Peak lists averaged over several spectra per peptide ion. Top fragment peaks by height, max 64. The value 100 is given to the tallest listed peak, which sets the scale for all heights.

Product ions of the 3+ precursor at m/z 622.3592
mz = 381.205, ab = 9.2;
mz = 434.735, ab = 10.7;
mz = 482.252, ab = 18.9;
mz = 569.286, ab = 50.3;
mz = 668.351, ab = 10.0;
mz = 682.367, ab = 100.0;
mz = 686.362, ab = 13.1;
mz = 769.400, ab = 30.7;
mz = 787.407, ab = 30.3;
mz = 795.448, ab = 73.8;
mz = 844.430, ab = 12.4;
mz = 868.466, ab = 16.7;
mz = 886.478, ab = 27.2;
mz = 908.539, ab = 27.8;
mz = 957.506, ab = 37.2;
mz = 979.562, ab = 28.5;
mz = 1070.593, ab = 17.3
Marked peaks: y_6 682.37, y_7 795.45, y_5 569.29, b_10 957.51, b_8-H2O 769.40, b_8 787.41, y_9 979.56, y_8 908.54, b_9 886.48, y_4 482.25, b_11 1070.59, b_9-H2O 868.47, b_7 686.36, b_7-H2O 668.35, y_3 381.21
Possible peptides:
#1 LPTVSTSTVAILLSTYAK (confidence 99%)
Modifications: none
Molecular formula: C85H145N19O27
Cleavages seen: 9 of 17
Order not shown by the fragments: L1-S7, Y16-K18

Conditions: Species: Zea mays. Fragmentation: CID.